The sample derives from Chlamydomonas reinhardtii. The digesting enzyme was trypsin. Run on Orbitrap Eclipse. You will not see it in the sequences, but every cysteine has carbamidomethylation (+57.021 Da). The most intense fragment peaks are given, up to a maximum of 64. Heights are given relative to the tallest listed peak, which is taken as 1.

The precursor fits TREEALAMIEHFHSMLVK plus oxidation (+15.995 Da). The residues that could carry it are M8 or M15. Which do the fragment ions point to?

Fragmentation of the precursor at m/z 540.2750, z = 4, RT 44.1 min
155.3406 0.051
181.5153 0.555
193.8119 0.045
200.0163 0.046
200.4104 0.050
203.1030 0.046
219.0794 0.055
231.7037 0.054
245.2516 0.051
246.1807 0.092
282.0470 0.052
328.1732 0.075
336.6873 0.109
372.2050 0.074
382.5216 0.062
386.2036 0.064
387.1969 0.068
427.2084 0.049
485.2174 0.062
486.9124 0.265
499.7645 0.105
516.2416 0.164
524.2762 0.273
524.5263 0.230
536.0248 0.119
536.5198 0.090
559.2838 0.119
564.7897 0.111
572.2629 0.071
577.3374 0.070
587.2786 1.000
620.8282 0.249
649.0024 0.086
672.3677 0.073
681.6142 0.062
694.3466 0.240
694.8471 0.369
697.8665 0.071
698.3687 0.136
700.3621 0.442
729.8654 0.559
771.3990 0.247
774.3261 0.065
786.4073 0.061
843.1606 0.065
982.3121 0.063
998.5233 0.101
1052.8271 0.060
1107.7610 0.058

Answer: M8 (TREEALAM[Oxidation]IEHFHSMLVK). The modification must be on M8, not on M15, to fit y8^2 at 499.7645, y10^2 at 620.8282 and y8 at 998.5233.

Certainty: almost certain
Annotation:
- 587.28: b5
- 729.87: y12^2
- 700.36: b6
- 694.85: y11^2+i
- 524.28: precursor-64^4
- 486.91: y12^3
- 620.83: y10^2
- 771.40: b7
- 694.35: y11^2
- 524.53: precursor-64^4+i
- 516.24: b4
- 559.28: a5
- 499.76: y8^2
- 998.52: y8
- 246.18: y2
- 672.37: a6
- 697.87: y12-64^2
- 577.34: y5
- 387.20: b3
- 386.20: b7^2
- 786.41: y13^2
- 219.08: int(AM[Oxidation])